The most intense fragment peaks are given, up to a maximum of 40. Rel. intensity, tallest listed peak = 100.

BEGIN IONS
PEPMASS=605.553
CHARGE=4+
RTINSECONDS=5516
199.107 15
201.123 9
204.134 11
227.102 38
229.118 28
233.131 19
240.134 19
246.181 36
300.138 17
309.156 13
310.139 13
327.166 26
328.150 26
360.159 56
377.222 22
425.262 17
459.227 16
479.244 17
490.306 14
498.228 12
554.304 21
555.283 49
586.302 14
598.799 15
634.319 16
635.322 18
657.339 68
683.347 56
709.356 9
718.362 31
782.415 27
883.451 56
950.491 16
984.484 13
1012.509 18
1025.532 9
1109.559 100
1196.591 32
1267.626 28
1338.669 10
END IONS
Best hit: ASAKPMAPETPAASPETVEEHIR
Estimated probability: 0.99
Modified residues: none | Elemental formula: C103H167N29O36S | Calculated monoisotopic mass: 2418.1849 Da | Precursor neutral mass: 2418.183 Da | Residues the ladder does not order: A1-M6, P8-T10, E16-T17, H21-R23
What each peak is: [(199.107, "internal TP"), (201.123, "internal TV"), (227.102, "internal PE"), (229.118, "internal VE"), (240.134, "internal PAA"), (300.138, "internal PMA"), (310.139, "internal PET-H2O"), (327.166, "internal PAAS"), (328.150, "internal PET"), (425.262, "y3"), (479.244, "y13+++"), (554.304, "y4"), (555.283, "y9++"), (586.302, "b6"), (598.799, "y10++"), (634.319, "y11++"), (657.339, "b7"), (683.347, "y5"), (709.356, "y13-H2O++"), (718.362, "y13++"), (782.415, "y6"), (984.484, "b10"), (1012.509, "y8"), (1109.559, "y9"), (1196.591, "y10"), (1267.626, "y11"), (1338.669, "y12")]

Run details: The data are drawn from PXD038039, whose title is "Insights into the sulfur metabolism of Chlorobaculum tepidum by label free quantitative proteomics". Organism of origin: Chlorobaculum tepidum TLS. The sample: material: whole cell lysate; time: 40 hours post incubation. Proteolytic enzyme: trypsin. How were the ions fragmented? By HCD.